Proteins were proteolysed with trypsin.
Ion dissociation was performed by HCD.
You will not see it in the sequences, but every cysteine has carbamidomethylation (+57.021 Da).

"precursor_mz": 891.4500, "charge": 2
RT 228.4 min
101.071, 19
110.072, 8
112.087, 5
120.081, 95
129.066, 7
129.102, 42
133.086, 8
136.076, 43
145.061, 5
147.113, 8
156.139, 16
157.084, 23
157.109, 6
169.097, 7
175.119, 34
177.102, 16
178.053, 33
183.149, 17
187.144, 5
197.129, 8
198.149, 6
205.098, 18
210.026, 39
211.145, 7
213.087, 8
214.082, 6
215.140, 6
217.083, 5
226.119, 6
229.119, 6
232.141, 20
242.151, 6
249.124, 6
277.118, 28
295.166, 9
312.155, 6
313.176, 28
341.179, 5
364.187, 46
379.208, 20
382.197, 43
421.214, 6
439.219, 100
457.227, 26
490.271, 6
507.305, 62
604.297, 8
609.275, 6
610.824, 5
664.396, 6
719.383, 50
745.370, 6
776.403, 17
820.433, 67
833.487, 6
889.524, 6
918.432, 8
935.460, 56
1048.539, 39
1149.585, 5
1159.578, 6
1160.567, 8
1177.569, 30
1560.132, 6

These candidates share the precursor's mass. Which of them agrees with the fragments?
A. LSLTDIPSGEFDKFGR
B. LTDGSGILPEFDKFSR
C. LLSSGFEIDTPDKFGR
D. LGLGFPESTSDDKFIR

Select C (LLSSGFEIDTPDKFGR). b and y ions matched to peaks: 5 for A, 2 for B, 8 for C and 1 for D.

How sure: probable, 90%
Interpreted peaks: 175.12: y1; 232.14: y2; 379.21: y3; 507.31: y4; 719.38: y6; 820.43: y7; 935.46: y8; 1048.54: y9; 157.11: y1-H2O; 918.43: y8-NH3; 1159.58: y10-H2O; 112.09: imm(R-NH3); 120.08: imm(F)